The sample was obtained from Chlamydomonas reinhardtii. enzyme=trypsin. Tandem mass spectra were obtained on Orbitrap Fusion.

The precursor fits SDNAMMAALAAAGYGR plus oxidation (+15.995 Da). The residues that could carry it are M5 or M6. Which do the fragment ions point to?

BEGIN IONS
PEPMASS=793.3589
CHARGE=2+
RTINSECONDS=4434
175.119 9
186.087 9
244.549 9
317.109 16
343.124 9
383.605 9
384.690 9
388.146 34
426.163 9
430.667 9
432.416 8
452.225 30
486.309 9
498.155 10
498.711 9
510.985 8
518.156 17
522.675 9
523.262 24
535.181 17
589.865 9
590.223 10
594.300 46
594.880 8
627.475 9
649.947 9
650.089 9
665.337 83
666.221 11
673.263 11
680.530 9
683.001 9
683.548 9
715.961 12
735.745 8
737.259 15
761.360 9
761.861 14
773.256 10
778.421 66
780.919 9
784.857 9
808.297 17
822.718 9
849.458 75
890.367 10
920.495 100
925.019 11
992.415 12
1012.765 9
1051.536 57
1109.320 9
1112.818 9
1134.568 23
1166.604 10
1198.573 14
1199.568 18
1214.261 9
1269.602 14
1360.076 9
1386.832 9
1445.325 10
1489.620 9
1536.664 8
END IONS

With the modification at M5, the peptide reads SDNAM(ox)MAALAAAGYGR. b(5) at 535.181 and y(11) at 1051.536 can be matched with the modification on M5, but not with it on M6.

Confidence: very high, 99%
Fragment matches: 175.119 = y(1) | 186.087 = int. NA | 317.109 = b(3) | 388.146 = b(4) | 452.225 = y(4) | 518.156 = b(5)-NH3 | 523.262 = y(5) | 535.181 = b(5) | 594.300 = y(6) | 665.337 = y(7) | 666.221 = b(6) | 673.263 = b(7)-CH4SO | 737.259 = b(7) | 761.360 = p-CH4SO^2 | 761.861 = p-CH4SO^2 isotope | 778.421 = y(8) | 808.297 = b(8) | 849.458 = y(9) | 920.495 = y(10) | 992.415 = b(10) | 1051.536 = y(11) | 1134.568 = y(12)-CH4SO | 1198.573 = y(12) | 1199.568 = y(12) isotope | 1269.602 = y(13)